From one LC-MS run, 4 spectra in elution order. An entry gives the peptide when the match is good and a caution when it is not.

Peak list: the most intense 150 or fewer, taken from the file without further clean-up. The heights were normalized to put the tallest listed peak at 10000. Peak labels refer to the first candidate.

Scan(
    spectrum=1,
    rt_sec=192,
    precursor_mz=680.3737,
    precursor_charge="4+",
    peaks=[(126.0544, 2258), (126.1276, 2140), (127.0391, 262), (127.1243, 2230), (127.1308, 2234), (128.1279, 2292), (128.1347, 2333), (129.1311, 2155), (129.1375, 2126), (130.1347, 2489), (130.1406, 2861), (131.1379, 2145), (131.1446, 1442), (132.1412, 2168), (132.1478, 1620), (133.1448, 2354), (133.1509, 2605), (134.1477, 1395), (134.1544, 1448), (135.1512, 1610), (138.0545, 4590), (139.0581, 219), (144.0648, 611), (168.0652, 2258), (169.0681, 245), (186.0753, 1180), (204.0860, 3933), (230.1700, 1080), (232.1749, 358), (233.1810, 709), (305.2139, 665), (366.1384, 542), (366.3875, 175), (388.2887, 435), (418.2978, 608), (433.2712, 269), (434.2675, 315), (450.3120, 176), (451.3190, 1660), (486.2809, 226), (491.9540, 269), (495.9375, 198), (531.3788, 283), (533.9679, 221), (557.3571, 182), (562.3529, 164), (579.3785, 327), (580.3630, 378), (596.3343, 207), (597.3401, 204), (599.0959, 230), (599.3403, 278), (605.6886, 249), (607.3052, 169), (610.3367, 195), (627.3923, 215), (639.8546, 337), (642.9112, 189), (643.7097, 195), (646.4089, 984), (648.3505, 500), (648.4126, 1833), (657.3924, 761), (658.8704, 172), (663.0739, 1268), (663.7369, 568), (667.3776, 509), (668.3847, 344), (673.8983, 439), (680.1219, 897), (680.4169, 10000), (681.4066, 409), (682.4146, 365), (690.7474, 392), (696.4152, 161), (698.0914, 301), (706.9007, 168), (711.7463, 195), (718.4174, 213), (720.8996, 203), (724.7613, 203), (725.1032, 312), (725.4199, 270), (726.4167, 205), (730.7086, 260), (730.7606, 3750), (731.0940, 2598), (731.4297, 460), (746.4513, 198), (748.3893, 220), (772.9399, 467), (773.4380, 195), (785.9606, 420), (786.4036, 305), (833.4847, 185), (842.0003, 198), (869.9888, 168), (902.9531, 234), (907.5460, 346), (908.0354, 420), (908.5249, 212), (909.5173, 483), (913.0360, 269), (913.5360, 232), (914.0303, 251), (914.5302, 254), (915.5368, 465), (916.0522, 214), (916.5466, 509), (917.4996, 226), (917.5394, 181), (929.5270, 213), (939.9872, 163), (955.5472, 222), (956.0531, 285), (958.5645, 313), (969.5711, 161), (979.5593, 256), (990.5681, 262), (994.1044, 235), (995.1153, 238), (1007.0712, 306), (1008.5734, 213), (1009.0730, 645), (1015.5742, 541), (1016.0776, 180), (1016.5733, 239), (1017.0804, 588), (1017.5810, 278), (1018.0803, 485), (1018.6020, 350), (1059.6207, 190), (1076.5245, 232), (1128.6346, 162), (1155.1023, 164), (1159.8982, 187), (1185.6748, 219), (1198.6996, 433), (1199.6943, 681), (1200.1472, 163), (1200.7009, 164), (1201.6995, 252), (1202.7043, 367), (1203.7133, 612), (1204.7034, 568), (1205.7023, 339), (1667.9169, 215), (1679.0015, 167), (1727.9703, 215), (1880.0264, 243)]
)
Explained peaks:
451.32,y1 +K(+304.21)
580.36,y2 +E
557.36,y4 2+ +K(+304.21)T
486.28,y7 3+ +DNN
418.30,b1 +(+304.21)-L
531.38,b2 +I
646.41,b3 +D
562.35,y2-H2O
138.05,oxonium HexNAc fragment
144.06,oxonium HexNAc fragment
168.07,oxonium HexNAc-2H2O
186.08,oxonium HexNAc-H2O
204.09,oxonium HexNAc
366.14,oxonium HexHexNAc
599.10,Y2 4+
663.07,Y0 3+
730.76,Y1 3+
994.10,Y0 2+
680.12,precursor 4+
305.21,tag ion
126.13,reporter ion
127.12,reporter ion
127.13,reporter ion
128.13,reporter ion
128.13,reporter ion
129.13,reporter ion
129.14,reporter ion
130.13,reporter ion
130.14,reporter ion
131.14,reporter ion
131.14,reporter ion
132.14,reporter ion
132.15,reporter ion
133.14,reporter ion
133.15,reporter ion
134.15,reporter ion
134.15,reporter ion
135.15,reporter ion
139.06,oxonium HexNAc fragment 13C
169.07,oxonium HexNAc-2H2O 13C
731.09,Y1 3+ 13C
731.43,Y1 3+ 13C2
Interpretation: (+304.21)-LIDNN(+730.26)K(+304.21)TEK(+304.21) with an M+1 precursor (confidence 0.90)

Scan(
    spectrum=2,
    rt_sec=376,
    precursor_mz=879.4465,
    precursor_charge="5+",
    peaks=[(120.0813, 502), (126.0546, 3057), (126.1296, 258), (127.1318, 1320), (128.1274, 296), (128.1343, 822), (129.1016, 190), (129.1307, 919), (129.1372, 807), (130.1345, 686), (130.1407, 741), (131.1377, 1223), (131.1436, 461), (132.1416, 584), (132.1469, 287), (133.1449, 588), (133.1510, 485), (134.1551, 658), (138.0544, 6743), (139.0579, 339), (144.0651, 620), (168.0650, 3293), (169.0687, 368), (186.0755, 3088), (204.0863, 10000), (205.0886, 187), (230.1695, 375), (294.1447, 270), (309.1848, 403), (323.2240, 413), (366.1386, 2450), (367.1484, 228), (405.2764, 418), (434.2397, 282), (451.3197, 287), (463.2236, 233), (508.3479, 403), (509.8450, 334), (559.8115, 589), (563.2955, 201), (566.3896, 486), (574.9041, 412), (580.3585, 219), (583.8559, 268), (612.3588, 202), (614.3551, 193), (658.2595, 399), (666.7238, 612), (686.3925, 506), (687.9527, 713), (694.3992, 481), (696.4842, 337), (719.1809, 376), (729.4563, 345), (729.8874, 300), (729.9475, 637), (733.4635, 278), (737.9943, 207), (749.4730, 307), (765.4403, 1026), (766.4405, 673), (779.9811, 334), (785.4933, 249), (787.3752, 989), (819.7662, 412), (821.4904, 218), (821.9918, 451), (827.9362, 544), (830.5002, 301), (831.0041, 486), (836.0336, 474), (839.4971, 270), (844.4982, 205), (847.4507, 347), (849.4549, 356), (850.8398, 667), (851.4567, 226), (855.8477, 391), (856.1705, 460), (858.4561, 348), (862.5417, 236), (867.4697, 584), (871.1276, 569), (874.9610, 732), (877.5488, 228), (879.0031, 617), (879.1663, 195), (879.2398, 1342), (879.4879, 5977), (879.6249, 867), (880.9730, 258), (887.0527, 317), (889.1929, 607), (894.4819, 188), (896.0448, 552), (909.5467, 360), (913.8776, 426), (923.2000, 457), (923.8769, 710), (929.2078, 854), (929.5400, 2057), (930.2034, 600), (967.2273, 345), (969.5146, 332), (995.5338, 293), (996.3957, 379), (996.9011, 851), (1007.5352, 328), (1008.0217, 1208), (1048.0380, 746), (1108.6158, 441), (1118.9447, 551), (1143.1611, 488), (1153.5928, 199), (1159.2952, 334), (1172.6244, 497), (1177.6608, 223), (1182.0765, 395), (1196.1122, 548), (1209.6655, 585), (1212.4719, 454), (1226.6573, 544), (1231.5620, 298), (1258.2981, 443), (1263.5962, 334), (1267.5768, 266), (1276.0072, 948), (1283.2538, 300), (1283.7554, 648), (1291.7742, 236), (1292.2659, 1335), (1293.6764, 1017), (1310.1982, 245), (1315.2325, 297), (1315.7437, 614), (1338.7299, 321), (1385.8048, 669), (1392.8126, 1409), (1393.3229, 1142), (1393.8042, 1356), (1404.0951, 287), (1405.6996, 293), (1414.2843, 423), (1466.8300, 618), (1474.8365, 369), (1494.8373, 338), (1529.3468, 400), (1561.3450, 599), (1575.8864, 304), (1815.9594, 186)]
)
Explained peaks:
451.32,y1 +K(+304.21)
694.40,y3 +NE
765.44,y4 +A
995.53,y6 +TE
1108.62,y7 +I
1209.67,y8 +T
509.85,b4 2+
566.39,b5 2+ +I
909.55,b11 2+
858.46,y13-NH3 2+
729.46,b8-NH3 2+
836.03,b10-H2O 2+
138.05,oxonium HexNAc fragment
144.07,oxonium HexNAc fragment
168.07,oxonium HexNAc-2H2O
186.08,oxonium HexNAc-H2O
204.09,oxonium HexNAc
366.14,oxonium HexHexNAc
929.21,Y1 3+
996.90,Y2 3+
1494.84,Y2 2+
1575.89,Y3 2+
879.24,precursor 5+
126.13,reporter ion
127.13,reporter ion
128.13,reporter ion
128.13,reporter ion
129.13,reporter ion
129.14,reporter ion
130.13,reporter ion
130.14,reporter ion
131.14,reporter ion
131.14,reporter ion
132.14,reporter ion
132.15,reporter ion
133.14,reporter ion
133.15,reporter ion
134.16,reporter ion
139.06,oxonium HexNAc fragment 13C
169.07,oxonium HexNAc-2H2O 13C
205.09,oxonium HexNAc 13C
766.44,y4 13C
929.54,Y1 3+ 13C
Interpretation: (+304.21)-K(+304.21)IPAIN(+1809.67)QTITEANEK(+304.21) with an M+1 precursor (confidence 0.90)

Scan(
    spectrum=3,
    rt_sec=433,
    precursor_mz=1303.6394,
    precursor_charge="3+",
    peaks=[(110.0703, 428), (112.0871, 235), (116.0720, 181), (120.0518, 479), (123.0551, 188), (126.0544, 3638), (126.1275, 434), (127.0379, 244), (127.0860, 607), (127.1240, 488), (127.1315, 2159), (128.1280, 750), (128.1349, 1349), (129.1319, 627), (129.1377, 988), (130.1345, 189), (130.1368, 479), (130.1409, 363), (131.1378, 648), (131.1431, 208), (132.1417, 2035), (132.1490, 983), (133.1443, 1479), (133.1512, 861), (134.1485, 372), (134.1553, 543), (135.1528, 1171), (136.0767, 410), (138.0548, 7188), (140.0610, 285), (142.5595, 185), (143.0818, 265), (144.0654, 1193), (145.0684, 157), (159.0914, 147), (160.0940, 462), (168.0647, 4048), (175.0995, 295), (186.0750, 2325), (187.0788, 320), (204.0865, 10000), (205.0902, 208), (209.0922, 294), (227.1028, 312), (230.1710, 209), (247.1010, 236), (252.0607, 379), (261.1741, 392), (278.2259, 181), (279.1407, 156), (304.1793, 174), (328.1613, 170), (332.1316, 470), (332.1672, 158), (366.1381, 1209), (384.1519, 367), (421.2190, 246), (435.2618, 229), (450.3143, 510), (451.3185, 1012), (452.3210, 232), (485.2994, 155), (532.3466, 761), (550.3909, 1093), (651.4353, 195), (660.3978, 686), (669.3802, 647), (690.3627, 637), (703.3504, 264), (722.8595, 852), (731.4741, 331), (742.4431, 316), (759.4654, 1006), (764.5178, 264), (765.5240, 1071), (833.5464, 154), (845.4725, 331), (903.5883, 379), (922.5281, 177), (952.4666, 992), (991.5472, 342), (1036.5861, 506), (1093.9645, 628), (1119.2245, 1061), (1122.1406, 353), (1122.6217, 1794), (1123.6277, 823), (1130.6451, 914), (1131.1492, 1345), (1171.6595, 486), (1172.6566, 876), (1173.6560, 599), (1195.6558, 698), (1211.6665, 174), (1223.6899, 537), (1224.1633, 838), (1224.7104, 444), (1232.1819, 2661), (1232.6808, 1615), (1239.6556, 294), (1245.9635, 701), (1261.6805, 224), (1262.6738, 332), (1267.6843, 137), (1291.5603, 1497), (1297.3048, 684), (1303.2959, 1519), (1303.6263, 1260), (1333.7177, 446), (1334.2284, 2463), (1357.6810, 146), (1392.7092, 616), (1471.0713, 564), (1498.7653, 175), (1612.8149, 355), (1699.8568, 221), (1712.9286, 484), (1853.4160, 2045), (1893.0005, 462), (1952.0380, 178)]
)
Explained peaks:
451.32,y1 +K(+304.21)
550.39,y2 +V
651.44,y3 +T
764.52,y4 +L
1224.71,y9
532.35,b2 +(+304.21)-NL
660.40,b3 +Q
759.47,b4 +V
922.53,b5 +Y
833.55,y5-H2O
742.44,b4-NH3
1392.71,b10-NH3
731.47,a4
138.05,oxonium HexNAc fragment
144.07,oxonium HexNAc fragment
168.06,oxonium HexNAc-2H2O
186.08,oxonium HexNAc-H2O
204.09,oxonium HexNAc
366.14,oxonium HexHexNAc
1130.65,Y0 2+
1232.18,Y1 2+
1333.72,Y2 2+
1303.30,precursor 3+
136.08,imm Y
126.13,reporter ion
127.12,reporter ion
127.13,reporter ion
128.13,reporter ion
128.13,reporter ion
129.13,reporter ion
129.14,reporter ion
130.13,reporter ion
130.14,reporter ion
130.14,reporter ion
131.14,reporter ion
131.14,reporter ion
132.14,reporter ion
132.15,reporter ion
133.14,reporter ion
133.15,reporter ion
134.15,reporter ion
134.16,reporter ion
135.15,reporter ion
145.07,oxonium HexNAc fragment 13C
187.08,oxonium HexNAc-H2O 13C
205.09,oxonium HexNAc 13C
452.32,y1 13C
1131.15,Y0 2+ 13C
1232.68,Y1 2+ 13C
1303.63,precursor 3+ 13C
Interpretation: (+304.21)-NLQVYNATSNSLTVK(+304.21) plus an N-glycan near 1648 Da; its composition is open, taking the precursor as the M+1 isotope peak (confidence 0.90)

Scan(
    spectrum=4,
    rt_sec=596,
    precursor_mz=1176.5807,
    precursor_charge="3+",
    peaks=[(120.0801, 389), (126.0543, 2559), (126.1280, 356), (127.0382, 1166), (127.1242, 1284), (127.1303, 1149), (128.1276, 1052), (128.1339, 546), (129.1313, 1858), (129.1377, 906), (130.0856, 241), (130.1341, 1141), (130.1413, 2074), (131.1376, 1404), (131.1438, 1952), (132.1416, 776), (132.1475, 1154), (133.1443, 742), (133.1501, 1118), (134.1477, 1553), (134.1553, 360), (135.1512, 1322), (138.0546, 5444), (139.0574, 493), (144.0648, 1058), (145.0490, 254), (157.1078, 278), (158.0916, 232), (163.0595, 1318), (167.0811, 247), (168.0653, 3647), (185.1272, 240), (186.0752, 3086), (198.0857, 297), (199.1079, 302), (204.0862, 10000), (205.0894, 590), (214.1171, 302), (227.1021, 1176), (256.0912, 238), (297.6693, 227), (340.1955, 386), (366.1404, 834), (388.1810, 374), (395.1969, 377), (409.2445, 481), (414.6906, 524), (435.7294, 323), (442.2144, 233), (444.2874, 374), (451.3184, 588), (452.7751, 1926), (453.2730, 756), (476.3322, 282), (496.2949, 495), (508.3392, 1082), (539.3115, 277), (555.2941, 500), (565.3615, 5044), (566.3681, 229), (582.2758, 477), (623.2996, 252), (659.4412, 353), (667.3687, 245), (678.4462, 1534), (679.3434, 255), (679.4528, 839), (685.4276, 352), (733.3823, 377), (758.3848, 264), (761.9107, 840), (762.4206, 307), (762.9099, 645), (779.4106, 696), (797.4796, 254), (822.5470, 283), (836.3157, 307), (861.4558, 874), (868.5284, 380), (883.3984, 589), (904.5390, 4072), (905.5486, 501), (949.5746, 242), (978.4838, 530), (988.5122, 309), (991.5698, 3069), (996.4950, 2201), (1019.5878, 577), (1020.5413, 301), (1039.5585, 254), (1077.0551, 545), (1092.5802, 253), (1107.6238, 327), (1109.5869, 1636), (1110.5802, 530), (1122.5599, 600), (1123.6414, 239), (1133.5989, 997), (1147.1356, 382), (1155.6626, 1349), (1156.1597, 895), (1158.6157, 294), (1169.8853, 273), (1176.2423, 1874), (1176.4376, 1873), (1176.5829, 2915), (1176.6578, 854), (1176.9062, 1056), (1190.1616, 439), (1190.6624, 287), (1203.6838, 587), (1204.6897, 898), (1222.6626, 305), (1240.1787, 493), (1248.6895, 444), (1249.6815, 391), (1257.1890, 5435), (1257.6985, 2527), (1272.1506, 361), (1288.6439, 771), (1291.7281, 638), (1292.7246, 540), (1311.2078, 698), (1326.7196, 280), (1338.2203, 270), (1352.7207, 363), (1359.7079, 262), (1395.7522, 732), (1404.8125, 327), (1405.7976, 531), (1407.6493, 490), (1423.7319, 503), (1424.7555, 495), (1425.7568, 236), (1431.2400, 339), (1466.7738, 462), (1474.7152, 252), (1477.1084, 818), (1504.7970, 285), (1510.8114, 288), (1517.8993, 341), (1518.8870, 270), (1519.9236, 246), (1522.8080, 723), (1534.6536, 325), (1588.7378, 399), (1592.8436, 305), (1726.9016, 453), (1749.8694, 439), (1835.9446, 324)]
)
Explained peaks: no assignments
Interpretation: no reliable match

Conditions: Material from Homo sapiens was analysed. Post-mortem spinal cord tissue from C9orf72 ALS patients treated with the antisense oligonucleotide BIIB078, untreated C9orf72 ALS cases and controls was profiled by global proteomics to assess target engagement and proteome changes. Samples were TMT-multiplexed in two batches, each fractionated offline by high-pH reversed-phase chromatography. Sample details: run type: fraction series; material: spinal cord tissue; extract: high-pH reversed-phase peptide fraction; fraction: 05. Protease for the digest: trypsin. Instrument used: Orbitrap Astral. Fragmentation used: HCD.